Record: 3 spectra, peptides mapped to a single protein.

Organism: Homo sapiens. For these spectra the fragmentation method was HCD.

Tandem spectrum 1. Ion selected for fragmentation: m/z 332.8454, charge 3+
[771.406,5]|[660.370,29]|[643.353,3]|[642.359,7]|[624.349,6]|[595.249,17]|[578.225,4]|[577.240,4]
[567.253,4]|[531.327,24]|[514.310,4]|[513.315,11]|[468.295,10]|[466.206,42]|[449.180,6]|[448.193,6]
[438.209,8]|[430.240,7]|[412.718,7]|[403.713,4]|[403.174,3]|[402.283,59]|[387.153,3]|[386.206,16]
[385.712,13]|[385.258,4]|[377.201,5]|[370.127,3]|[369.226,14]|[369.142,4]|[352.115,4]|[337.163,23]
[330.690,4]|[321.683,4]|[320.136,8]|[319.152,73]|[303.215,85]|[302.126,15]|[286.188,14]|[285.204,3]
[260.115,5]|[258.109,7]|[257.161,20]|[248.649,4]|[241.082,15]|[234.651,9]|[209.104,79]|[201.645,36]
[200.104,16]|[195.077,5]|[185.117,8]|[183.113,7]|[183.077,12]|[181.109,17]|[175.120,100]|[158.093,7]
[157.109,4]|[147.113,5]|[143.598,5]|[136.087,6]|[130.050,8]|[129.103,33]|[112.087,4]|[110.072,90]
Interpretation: HAQEEVKR 99%
What each peak is: 175.120 -> y(1)+, 110.072 -> H immonium, 303.215 -> y(2)+, 209.104 -> b(2)+, 319.152 -> b(3)-H2O+, 402.283 -> y(3)+, 466.206 -> b(4)+, 201.645 -> y(3)++, 660.370 -> y(5)+, 531.327 -> y(4)+, 337.163 -> b(3)+, 257.161 -> y(4)-H2O++, 595.249 -> b(5)+, 181.109 -> a(2)+, 200.104 -> int. AQ, 386.206 -> y(6)-NH3++, 286.188 -> y(2)-NH3+, 385.712 -> y(6)-H2O++, 513.315 -> y(4)-H2O+, 320.136 -> b(3)-NH3+, 438.209 -> a(4)+, 642.359 -> y(5)-H2O+, 258.109 -> int. QE, 430.240 -> y(7)++, 158.093 -> y(1)-NH3+, 449.180 -> b(4)-NH3+, 448.193 -> b(4)-H2O+, 771.406 -> y(6)-NH3+, 143.598 -> y(2)-NH3++, 577.240 -> b(5)-H2O+, 385.258 -> y(3)-NH3+, 578.225 -> b(5)-NH3+, 567.253 -> a(5)+, 369.142 -> int. QEE-H2O, 157.109 -> y(1)-H2O+, 330.690 -> y(5)++, 321.683 -> y(5)-H2O++, 112.087 -> R-NH3 immonium, 285.204 -> y(2)-H2O+, 387.153 -> int. QEE

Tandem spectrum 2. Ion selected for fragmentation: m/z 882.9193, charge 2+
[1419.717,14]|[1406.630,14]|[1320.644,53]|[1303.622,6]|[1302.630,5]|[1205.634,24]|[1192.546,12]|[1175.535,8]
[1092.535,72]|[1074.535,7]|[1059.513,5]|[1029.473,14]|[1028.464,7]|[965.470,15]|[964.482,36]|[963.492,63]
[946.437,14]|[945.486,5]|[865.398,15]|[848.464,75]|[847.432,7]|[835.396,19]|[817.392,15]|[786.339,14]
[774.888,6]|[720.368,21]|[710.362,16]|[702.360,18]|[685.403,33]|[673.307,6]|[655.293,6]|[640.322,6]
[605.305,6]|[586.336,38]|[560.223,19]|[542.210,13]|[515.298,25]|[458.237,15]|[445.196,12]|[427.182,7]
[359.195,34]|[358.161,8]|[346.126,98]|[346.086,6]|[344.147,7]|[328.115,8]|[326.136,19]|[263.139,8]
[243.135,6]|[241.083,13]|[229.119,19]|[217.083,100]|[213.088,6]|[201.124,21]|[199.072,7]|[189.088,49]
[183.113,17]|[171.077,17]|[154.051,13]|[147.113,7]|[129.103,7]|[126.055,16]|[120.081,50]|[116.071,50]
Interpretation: SEEVDLEDYVARPDK 99%
What each peak is: 217.083 -> b(2)+, 346.126 -> b(3)+, 848.464 -> y(7)+, 1092.535 -> y(9)+, 963.492 -> y(8)+, 1320.644 -> y(11)+, 189.088 -> a(2)+, 586.336 -> y(5)+, 359.195 -> y(3)+, 685.403 -> y(6)+, 515.298 -> y(4)+, 1205.634 -> y(10)+, 201.124 -> int. EV-CO, 326.136 -> int. EVD-H2O, 229.119 -> int. EV, 560.223 -> b(5)+, 710.362 -> y(12)++, 1419.717 -> y(12)+, 542.210 -> b(5)-H2O+, 445.196 -> b(4)+, 263.139 -> int. YV, 328.115 -> b(3)-H2O+, 358.161 -> int. EEV, 344.147 -> int. EVD, 427.182 -> b(4)-H2O+, 147.113 -> y(1)+, 1074.535 -> y(9)-H2O+, 129.103 -> y(1)-H2O+, 199.072 -> b(2)-H2O+, 1303.622 -> y(11)-NH3+, 655.293 -> b(6)-H2O+, 774.888 -> y(13)++, 243.135 -> int. LE, 213.088 -> int. PD, 673.307 -> b(6)+, 945.486 -> y(8)-H2O+, 1302.630 -> y(11)-H2O+

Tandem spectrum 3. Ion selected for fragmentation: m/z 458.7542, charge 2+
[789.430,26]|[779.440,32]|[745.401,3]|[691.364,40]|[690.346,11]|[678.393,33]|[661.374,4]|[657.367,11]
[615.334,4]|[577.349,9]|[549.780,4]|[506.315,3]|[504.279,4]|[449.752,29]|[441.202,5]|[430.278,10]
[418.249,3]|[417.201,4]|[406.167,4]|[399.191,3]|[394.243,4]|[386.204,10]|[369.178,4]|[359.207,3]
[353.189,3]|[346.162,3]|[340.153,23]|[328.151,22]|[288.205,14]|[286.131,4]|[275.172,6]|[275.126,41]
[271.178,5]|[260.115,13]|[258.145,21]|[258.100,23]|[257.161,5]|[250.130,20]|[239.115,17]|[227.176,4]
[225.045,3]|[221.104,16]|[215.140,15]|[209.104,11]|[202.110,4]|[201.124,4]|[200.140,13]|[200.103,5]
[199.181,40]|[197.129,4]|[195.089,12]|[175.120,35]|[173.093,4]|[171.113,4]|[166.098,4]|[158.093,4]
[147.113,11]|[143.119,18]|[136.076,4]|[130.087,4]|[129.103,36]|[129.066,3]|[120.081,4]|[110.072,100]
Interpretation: HTTAAFIR 99%
What each peak is: 110.072 -> H immonium, 175.120 -> y(1)+, 678.393 -> y(6)+, 779.440 -> y(7)+, 449.752 -> precursor-H2O++, 239.115 -> b(2)+, 221.104 -> b(2)-H2O+, 288.205 -> y(2)+, 577.349 -> y(5)+, 271.178 -> y(2)-NH3+, 661.374 -> y(6)-NH3+, 120.081 -> F immonium, 158.093 -> y(1)-NH3+, 506.315 -> y(4)+, 418.249 -> y(3)-NH3+

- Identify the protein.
  26S proteasome regulatory subunit 6B (PSMC4, P43686).

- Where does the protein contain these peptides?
  HAQEEVKR (74-81), HTTAAFIR (222-229), SEEVDLEDYVARPDK (355-369).

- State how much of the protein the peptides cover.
  Coverage 7% (31/418 residues).